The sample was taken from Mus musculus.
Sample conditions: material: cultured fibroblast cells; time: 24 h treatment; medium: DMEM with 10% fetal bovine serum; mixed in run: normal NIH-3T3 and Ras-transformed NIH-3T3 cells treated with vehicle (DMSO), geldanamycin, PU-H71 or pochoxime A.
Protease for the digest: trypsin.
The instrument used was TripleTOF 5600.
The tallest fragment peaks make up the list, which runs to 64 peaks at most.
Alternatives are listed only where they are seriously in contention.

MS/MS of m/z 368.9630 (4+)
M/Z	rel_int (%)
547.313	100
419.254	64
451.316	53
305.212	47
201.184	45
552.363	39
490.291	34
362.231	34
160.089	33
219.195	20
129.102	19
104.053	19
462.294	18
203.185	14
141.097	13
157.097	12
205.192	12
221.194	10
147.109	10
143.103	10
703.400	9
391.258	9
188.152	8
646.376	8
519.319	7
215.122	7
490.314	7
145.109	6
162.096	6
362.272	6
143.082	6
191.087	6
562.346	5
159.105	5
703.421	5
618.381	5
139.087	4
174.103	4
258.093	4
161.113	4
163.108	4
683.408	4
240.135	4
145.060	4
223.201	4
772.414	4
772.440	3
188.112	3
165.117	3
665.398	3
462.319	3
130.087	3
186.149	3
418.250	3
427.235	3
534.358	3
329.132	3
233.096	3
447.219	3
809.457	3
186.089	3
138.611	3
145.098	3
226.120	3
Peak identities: 451.316: y1 +K(itraq8), 552.363: y2 +T, 683.408: y3 +M, 362.231: b1 +(itraq8)-G, 419.254: b2 +G, 490.291: b3 +A, 547.313: b4 +G, 646.376: b5 +V, 703.400: b6 +G, 534.358: y2-18, 665.398: y3-18, 772.414: b7-18, 391.258: a2, 462.294: a3, 519.319: a4, 618.381: a5, 129.102: internal-GV-28, 145.060: internal-GS, 157.097: internal-GV, 233.096: internal-MT, 104.053: immonium M, 305.212: cleaved tag
Match: (itraq8)-GGAGVGSMTK(itraq8)
Chance of being right: 99%
Not ruled out: -
Calculated mass: 1471.8278 Da; Precursor mass error: -3.3 ppm; Intensity explained: 62%; Cleavages seen: 9 of 9; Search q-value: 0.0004; Taxon: Mus musculus